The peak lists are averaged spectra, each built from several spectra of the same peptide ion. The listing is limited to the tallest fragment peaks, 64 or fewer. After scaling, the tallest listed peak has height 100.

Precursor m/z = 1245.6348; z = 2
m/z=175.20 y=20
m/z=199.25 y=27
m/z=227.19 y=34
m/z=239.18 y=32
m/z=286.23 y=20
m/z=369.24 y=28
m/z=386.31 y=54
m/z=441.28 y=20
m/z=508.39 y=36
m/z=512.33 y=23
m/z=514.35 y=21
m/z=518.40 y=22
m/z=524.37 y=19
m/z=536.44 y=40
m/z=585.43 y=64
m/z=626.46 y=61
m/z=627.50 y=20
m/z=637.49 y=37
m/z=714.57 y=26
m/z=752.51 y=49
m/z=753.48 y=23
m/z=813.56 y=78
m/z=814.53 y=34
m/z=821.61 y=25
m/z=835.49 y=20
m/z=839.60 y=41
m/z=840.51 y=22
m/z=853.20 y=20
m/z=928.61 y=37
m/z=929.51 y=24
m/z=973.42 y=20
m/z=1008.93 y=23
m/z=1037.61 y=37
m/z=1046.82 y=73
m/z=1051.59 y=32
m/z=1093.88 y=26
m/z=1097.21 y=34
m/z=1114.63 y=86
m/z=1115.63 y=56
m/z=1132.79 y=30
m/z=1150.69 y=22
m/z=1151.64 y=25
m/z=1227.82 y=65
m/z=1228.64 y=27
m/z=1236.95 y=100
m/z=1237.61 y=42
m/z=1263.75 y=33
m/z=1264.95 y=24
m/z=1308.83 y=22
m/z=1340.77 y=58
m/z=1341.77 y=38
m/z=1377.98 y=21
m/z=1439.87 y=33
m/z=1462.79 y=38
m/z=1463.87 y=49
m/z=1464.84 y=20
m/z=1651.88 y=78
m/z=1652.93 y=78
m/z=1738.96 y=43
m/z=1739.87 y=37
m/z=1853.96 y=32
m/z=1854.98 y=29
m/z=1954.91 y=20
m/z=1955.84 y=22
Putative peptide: IIATHTDSPN(deam)VLIWDVEAQPNR (prob. 99%)
Modifications: deamidation on N10
Molecular formula: C110H172N30O36
Calculated mass: 2489.2551 Da
Matched intensity: 75%
Bond coverage: 18 of 21
Interpreted peaks:
- 175.20: y1
- 199.25: a2
- 227.19: b2
- 369.24: y3-NH3
- 386.31: y3
- 508.39: a5
- 514.35: y4
- 518.40: b5-H2O
- 536.44: b5
- 585.43: y5
- 637.49: b6
- 714.57: y6
- 752.51: b7
- 753.48: b7 M+1
- 813.56: y7
- 814.53: y7 M+1
- 821.61: b8-H2O
- 839.60: b8
- 840.51: b8 M+1
- 928.61: y8
- 929.51: y8 M+1
- 1046.82: y18²⁺
- 1051.59: b10
- 1097.21: y19²⁺
- 1114.63: y9
- 1115.63: y9 M+1
- 1132.79: y20²⁺ or b11-H2O
- 1150.69: b11
- 1227.82: y10
- 1228.64: y10 M+1
- 1236.95: parent-H2O²⁺
- 1263.75: b12
- 1340.77: y11
- 1341.77: y11 M+1
- 1439.87: y12
- 1651.88: y14
- 1652.93: y14 M+1
- 1738.96: y15
- 1739.87: y15 M+1
- 1853.96: y16
- 1854.98: y16 M+1
- 1954.91: y17
- 1955.84: y17 M+1

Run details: The sample originates from Zea mays. Fragmentation = HCD. Fragment m/z values are accurate only to about 0.5.